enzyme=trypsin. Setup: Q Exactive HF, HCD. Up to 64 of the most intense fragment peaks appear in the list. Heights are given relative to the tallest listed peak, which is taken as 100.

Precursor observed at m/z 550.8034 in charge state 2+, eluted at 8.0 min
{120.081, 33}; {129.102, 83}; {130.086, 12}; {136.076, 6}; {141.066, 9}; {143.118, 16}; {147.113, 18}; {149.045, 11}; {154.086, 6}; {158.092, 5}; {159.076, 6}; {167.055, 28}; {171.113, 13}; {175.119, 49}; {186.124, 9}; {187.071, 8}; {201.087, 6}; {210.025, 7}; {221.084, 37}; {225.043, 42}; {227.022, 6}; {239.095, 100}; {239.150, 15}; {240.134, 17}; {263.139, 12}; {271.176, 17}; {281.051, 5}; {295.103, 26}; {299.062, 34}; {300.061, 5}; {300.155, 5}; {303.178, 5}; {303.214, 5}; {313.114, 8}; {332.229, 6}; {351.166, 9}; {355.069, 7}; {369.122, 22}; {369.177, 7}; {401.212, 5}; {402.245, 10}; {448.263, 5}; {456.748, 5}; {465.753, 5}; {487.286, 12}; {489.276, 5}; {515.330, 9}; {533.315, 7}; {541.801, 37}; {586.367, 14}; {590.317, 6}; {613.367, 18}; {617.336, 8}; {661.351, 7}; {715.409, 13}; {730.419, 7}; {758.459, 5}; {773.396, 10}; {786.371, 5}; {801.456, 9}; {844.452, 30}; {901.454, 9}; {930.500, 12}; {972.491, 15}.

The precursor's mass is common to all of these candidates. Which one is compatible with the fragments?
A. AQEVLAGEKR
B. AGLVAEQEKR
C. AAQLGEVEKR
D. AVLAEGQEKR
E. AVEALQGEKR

E
Matching the b and y ions to the spectrum gives 3 for A, 2 for B, 2 for C, 6 for D and 10 for E.

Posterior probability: 90%
Peak assignments: 175.119 -> y(1) +R, 303.214 -> y(2) +K, 489.276 -> y(4) +GE, 617.336 -> y(5) +Q, 730.419 -> y(6) +L, 801.456 -> y(7) +A, 930.500 -> y(8) +E, 465.753 -> y(8)²⁺, 171.113 -> b(2) +AV, 300.155 -> b(3) +E, 158.092 -> y(1)-NH3, 456.748 -> y(8)-H2O²⁺, 143.118 -> a(2), 541.801 -> parent-H2O²⁺